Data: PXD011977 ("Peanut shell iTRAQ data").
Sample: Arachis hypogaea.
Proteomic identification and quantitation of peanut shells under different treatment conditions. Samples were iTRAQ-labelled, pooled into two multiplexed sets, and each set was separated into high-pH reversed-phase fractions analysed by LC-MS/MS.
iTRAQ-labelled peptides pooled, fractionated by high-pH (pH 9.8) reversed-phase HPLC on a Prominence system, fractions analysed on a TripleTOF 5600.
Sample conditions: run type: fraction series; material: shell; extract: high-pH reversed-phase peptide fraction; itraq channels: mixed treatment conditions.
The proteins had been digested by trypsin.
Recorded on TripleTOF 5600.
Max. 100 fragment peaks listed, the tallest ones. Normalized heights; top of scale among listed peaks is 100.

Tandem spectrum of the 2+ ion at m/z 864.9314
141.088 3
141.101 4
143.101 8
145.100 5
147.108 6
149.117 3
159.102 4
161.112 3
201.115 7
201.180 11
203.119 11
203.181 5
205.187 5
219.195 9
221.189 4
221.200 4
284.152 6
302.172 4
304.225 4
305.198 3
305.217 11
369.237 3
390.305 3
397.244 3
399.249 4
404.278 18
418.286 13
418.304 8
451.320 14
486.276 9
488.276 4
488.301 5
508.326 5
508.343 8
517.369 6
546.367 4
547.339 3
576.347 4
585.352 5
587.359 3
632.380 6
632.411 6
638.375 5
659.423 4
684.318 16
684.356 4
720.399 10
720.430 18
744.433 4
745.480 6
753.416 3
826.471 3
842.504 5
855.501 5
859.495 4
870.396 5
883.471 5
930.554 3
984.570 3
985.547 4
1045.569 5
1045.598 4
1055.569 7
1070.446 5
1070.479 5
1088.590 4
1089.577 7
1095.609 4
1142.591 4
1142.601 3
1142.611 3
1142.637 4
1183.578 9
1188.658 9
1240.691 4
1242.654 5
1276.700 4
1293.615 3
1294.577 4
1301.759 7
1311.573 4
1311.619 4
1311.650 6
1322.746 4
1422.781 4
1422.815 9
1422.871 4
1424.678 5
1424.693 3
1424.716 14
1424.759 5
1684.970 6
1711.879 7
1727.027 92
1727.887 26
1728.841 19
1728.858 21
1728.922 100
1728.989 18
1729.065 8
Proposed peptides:
  [iTRAQ8plex]-LQIAEADQSMYR [90%]
Molecular formula: C67[13C]7H121N20[15N]O24S
Mass error: -19.5 ppm
Share of listed intensity explained: 7%
Backbone bonds with an ion: 4 of 11
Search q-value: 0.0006
Fragment ions: 390.305 -> a1, 418.304 -> b1, 684.318 -> y5, 842.504 -> b5-NH3, 930.554 -> b6, 1045.569 -> b7, 1070.446 -> y9, 1242.654 -> b9-H2O, 1294.577 -> y11-NH3, 1311.619 -> y11